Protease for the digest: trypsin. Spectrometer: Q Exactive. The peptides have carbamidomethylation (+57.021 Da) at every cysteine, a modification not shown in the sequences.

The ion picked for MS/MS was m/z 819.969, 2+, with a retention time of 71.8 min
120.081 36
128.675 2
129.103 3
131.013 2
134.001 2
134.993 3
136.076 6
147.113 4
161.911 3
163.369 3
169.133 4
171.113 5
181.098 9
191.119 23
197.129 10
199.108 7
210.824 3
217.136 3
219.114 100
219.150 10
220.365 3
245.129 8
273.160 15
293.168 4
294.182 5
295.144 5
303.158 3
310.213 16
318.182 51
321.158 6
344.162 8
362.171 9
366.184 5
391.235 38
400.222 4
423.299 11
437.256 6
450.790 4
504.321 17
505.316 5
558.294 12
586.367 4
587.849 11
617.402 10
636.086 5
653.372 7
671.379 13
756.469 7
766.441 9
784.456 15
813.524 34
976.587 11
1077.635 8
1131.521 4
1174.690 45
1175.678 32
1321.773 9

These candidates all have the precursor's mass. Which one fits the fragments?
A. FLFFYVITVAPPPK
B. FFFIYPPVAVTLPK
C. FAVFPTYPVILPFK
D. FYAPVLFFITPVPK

Answer: C (FAVFPTYPVILPFK). Matching the b and y ions to the spectrum gives 1 for A, 2 for B, 13 for C and 1 for D.

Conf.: very high
What each peak is: {"imm(F)": 120.081, "y1-H2O": 129.103, "imm(Y)": 136.076, "y1": 147.113, "int(PV-CO)": 169.133, "int(AV)": 171.113, "int(PT-H2O)": 181.098, "a2": 191.119, "int(PV)": 197.129, "int(PT)": 199.108, "int(FP-CO)": 217.136, "b2": 219.114, "int(FP)": 245.129, "y2": 294.182, "int(PVI)": 310.213, "b3": 318.182, "int(PTY-H2O)": 344.162, "int(PTY)": 362.171, "y3": 391.235, "int(PVIL)": 423.299, "y4": 504.321, "int(PTYPV)": 558.294, "y10^2+": 587.849, "y5": 617.402, "int(PTYPVI)": 671.379, "y7": 813.524, "y8": 976.587, "y9": 1077.635, "y10": 1174.690, "y11": 1321.773}